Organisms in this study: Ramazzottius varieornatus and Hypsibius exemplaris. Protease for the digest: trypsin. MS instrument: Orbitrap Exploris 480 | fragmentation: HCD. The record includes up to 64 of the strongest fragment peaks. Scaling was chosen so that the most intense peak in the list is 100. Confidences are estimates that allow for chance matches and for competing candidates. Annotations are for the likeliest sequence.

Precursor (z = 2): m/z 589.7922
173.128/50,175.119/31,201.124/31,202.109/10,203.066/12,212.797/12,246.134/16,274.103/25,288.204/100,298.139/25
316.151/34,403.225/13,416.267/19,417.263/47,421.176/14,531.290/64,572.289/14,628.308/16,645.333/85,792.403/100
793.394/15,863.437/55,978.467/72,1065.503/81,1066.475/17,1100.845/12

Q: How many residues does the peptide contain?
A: Residue count: 11.

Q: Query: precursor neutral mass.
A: Mass (neutral) 1177.570 Da, computed as (m/z − 1.00728) × 2.

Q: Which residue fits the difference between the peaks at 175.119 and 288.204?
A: Spacing 113.085 -> leucine or isoleucine (L/I), residue mass 113.084.

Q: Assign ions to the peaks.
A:
a_2 173.128
y_1 175.119
b_2 201.124
int(SD) 203.066
int(SDA) 274.103
y_2 288.204
b_3-18 298.139
b_3 316.151
int(SDAF) 421.176
y_5 531.290
y_6-17 628.308
y_6 645.333
y_7 792.403
y_8 863.437
y_9 978.467
y_10 1065.503

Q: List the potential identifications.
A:
  LSDAFNGADLR: 0.99

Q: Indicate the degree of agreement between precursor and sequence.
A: The error is -2.5 ppm relative to the theoretical m/z of 589.7937.

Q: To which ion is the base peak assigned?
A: It is y_7 at m/z 792.403: the last 7 residues (FNGADLR), charge 1+.

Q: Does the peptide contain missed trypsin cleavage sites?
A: Count: 0.